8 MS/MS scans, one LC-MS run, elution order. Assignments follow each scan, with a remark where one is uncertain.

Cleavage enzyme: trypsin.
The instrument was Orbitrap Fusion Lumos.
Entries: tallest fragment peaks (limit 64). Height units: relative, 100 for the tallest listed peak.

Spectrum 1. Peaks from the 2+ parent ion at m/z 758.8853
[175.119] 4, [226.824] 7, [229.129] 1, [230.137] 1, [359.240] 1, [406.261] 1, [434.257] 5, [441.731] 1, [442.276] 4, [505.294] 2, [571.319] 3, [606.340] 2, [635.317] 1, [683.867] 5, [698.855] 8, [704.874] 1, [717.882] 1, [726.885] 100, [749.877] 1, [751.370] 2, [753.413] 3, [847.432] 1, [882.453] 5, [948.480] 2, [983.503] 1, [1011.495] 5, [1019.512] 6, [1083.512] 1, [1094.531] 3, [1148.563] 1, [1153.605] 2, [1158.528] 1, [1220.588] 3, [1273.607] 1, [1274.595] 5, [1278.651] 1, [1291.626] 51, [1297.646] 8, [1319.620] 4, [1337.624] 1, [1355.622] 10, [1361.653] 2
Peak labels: 175.119 y1+, 229.129 y2-NH3+, 359.240 y3+, 406.261 a1+, 434.257 b1+, 442.276 y4-CH4SO+, 505.294 b2+, 571.319 y5-CH4SO+, 606.340 b3+, 635.317 y5+, 726.885 prec-CH4SO++, 749.877 prec-H2O++, 753.413 b4+, 847.432 y7-CH4SO+, 882.453 b5+, 948.480 y8-CH4SO+, 983.503 a6+, 1011.495 b6+, 1019.512 y9-CH4SO+, 1083.512 y9+, 1094.531 b7-CH4SO+, 1158.528 b7+, 1278.651 b9-CH4SO+
Proposed sequence: [TMTpro]-Q[Deamidated]ATFEEM[Oxidation]IAR
Confidence: 0.90
Formula: C59[13C]7H106N14[15N]2O22S
Calculated mass: 1515.7564 Da
Bonds covered: 8 of 9
Precursor neutral mass: 1515.756 Da
Residues the ladder does not order: I8-A9

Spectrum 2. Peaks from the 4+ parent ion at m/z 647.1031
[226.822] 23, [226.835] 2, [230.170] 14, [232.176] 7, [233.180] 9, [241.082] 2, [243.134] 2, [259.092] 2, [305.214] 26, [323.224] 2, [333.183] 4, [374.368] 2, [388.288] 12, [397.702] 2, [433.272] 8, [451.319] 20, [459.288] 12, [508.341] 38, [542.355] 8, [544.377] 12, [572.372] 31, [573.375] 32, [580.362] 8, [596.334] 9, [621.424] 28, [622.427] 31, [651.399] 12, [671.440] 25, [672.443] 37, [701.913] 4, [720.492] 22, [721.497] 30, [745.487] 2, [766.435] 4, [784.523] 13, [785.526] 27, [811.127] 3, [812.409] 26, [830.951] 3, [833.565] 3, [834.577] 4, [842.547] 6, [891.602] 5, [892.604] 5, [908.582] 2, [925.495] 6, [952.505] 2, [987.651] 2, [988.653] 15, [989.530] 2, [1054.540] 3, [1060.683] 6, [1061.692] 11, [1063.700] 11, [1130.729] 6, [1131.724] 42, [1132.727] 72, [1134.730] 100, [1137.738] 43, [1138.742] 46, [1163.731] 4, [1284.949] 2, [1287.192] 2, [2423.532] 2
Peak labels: 305.214 whole tag, 433.272 b1+, 451.319 y1+, 542.355 y4++, 580.362 y2+, 596.334 b2+, 651.399 y3+, 701.913 y6++, 766.435 y7++, 812.409 b4+, 830.951 y8++, 925.495 b5+, 1054.540 b6+
Proposed sequence: [TMTpro]-QYSELEEEW[Trp->Kynurenin]K[TMTpro]AEK[TMTpro]
Confidence: 0.40
Precursor neutral mass: 2584.383 Da

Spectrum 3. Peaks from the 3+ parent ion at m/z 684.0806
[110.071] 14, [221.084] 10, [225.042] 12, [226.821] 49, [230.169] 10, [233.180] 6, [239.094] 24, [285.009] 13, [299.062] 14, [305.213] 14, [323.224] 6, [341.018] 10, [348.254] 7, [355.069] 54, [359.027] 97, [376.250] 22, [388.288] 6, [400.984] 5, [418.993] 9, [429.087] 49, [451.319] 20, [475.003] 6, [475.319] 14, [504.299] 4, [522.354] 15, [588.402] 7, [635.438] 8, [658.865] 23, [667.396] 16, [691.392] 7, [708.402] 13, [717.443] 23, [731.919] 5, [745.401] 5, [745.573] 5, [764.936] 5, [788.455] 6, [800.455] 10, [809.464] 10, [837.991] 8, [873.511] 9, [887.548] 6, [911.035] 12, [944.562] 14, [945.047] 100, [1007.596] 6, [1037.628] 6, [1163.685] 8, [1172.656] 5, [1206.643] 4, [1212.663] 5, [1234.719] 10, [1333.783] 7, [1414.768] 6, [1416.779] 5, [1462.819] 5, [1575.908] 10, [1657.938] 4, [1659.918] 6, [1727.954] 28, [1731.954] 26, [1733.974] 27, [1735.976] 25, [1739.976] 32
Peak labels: no assignments
Proposed sequence: no reliable match
Precursor neutral mass: 2049.220 Da

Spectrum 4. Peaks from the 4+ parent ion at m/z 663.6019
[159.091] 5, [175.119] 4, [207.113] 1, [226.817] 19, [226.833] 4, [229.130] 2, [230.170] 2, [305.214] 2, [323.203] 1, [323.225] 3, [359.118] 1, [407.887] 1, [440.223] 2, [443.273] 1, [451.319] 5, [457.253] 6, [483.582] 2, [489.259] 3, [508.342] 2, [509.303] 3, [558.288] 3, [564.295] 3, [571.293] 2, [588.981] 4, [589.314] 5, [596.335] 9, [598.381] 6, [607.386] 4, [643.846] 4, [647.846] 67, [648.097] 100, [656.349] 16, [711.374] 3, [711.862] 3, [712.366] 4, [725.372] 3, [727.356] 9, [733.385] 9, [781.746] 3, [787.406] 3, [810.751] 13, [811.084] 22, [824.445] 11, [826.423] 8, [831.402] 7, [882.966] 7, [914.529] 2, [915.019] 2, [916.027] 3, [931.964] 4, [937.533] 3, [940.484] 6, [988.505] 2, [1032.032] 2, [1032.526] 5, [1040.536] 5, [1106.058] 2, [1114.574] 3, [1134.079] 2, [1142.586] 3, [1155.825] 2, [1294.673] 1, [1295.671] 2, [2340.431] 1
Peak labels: 159.091 W immonium, 175.119 y1+, 229.130 y4++, 305.214 whole tag, 440.223 y4-NH3+, 457.253 y4+, 509.303 b2+, 558.288 y9++, 571.293 y5+, 656.349 y11++, 831.402 y7+, 1032.032 b15-NH3++, 1032.526 b15-NH3++ isotope, 1294.673 y11-NH3+, 1295.671 y11-NH3+ isotope
Proposed sequence: [TMTpro]-GFTVELWAMPVQRPYNPNAR isolated at M+1
Confidence: 0.90
Formula: C115[13C]7H185N31[15N]2O31S
Calculated mass: 2649.3811 Da
Bonds covered: 7 of 19
Precursor neutral mass: 2650.378 Da (M+1 peak)
Residues the ladder does not order: G1-F2, T3-M9, P10-V11, Q12-R13, P14-Y15, P17-A19

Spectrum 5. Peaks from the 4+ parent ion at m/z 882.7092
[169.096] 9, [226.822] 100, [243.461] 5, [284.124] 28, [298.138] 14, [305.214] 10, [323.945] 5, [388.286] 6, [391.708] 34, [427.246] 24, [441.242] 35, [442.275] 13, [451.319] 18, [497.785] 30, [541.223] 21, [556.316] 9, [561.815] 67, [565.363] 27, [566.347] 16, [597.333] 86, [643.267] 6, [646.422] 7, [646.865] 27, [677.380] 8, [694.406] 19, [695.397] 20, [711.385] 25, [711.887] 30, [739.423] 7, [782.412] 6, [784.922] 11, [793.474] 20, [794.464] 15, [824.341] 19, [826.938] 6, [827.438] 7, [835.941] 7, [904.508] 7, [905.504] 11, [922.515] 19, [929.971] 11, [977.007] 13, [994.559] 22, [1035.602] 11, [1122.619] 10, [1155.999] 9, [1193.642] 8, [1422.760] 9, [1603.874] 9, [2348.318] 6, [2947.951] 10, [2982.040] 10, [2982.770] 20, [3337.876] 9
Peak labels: 169.096 int PA, 284.124 int GPE, 298.138 int PAE, 305.214 whole tag, 391.708 b5++, 441.242 b6++, 442.275 b1+, 451.319 y1+, 497.785 b7++, 541.223 int PAENE, 556.316 b3+, 561.815 b8++, 565.363 y2+, 597.333 b9++, 646.865 b10++, 677.380 y3-NH3+, 694.406 y3+, 711.385 b11++, 711.887 b11++ isotope, 782.412 b5+, 784.922 b12++, 793.474 y4+, 826.938 b13-NH3++, 827.438 b13-NH3++ isotope, 904.508 y5-H2O+, 922.515 y5+, 929.971 y14++, 977.007 b16++, 994.559 b7+, 1035.602 y6+, 1122.619 b8+
Proposed sequence: [TMTpro]-HGGPEVLQAVEFTPADPAENEIQ[Deamidated]VENK[TMTpro]
Confidence: 0.70
Could also be: [TMTpro]-HGGPEVLQAVEFTPADPAENEIQVEN[Deamidated]K[TMTpro] [0.25]
Precursor neutral mass: 3526.808 Da

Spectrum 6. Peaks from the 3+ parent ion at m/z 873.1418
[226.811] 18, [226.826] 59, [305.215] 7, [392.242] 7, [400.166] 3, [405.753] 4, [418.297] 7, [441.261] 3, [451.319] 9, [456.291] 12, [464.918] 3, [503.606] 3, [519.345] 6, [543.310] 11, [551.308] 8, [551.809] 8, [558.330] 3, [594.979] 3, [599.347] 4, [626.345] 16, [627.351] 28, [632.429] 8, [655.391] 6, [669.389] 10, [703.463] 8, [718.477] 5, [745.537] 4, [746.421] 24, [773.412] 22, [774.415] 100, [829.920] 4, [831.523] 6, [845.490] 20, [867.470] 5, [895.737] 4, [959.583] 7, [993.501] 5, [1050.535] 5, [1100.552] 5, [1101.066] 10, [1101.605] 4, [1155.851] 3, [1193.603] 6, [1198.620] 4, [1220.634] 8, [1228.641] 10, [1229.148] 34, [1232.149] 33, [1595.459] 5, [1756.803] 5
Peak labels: 305.215 whole tag, 418.297 b1+, 456.291 y4+, 519.345 b2+, 551.308 y9++, 551.809 y9++ isotope, 632.429 b3+, 703.463 b4+, 829.920 y14++, 831.523 b5+, 867.470 prec-NH3+++, 959.583 b6+, 993.501 y17++, 1100.552 y19++, 1101.605 y9+, 1198.620 y10-H2O+
Proposed sequence: [TMTpro]-ITLAQQWQAGDSIW[Oxidation]SRPAIR
Confidence: 0.30
Precursor neutral mass: 2616.404 Da

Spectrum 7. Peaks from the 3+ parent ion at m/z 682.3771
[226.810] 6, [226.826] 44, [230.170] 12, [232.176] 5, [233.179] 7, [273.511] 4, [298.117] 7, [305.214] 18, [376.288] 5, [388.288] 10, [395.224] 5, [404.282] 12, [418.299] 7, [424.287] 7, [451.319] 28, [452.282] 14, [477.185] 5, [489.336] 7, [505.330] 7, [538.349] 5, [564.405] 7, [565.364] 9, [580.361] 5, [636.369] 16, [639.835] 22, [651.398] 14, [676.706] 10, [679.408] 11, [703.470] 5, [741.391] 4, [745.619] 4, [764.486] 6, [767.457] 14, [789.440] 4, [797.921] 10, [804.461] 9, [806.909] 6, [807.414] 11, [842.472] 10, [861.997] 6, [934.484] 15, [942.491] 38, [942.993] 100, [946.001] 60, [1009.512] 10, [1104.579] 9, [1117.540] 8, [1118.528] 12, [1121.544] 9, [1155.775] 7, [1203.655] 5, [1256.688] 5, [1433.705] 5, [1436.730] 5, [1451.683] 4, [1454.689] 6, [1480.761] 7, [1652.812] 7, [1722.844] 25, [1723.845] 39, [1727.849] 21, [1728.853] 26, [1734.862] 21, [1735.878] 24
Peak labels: no assignments
Proposed sequence: unidentified
Precursor neutral mass: 2044.109 Da

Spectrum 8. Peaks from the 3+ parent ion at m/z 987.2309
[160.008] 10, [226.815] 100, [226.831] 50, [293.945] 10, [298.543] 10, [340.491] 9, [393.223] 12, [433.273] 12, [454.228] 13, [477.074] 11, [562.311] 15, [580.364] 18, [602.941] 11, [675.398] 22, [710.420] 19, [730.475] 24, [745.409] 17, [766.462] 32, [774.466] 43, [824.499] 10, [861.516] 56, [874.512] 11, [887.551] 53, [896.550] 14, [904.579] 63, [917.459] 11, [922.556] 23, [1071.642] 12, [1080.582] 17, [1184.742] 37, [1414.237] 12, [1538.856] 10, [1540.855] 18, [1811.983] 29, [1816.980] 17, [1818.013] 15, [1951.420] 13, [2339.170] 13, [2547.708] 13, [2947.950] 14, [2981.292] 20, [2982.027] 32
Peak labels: 580.364 y2+, 730.475 b4+, 766.462 y4+, 861.516 b5+, 1071.642 b7+, 1184.742 b8+
Proposed sequence: [TMTpro]-LQLAMPLLPQEVQ[Deamidated]QQGISVEK[TMTpro] isolated at M+1
Confidence: 0.20
Could also be: [TMTpro]-LQLAMPLLPQEVQQ[Deamidated]QGISVEK[TMTpro] isolated at M+1 [0.15]; [TMTpro]-LQLAMPLLPQ[Deamidated]EVQQQGISVEK[TMTpro] isolated at M+1 [0.15]; [TMTpro]-LQLAMPLLPQEVQQQ[Deamidated]GISVEK[TMTpro] isolated at M+1 [0.15]
Precursor neutral mass: 2958.671 Da (M+1 peak)